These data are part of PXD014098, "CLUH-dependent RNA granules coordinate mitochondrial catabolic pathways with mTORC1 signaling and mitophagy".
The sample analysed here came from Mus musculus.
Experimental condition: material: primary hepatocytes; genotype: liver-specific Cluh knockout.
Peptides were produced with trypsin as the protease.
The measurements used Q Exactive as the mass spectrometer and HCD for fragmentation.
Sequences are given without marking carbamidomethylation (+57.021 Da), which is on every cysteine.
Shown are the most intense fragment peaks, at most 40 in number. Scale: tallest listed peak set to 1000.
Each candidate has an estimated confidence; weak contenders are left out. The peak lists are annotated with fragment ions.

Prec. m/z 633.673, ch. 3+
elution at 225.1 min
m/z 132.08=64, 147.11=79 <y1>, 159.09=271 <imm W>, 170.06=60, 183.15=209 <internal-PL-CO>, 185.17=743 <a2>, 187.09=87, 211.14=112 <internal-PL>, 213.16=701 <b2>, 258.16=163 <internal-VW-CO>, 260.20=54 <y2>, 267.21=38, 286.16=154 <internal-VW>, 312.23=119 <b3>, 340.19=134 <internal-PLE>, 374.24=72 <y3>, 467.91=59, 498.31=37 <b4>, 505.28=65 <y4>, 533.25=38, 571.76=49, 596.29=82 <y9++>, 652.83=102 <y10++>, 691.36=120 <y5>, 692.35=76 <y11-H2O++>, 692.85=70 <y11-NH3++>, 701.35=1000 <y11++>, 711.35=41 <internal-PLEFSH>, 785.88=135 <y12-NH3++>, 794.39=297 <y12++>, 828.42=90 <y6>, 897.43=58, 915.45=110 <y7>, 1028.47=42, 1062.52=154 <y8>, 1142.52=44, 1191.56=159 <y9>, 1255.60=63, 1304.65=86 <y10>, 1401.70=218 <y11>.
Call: VLVWPLEFSHWMNLK (99%)
Mods: none | Formula: C93H135N21O20S | Explained intensity: 90% | Bonds covered: 13 of 14 | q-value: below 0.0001 | Protein's organism: Mus musculus | Order not shown by the fragments: V1-L2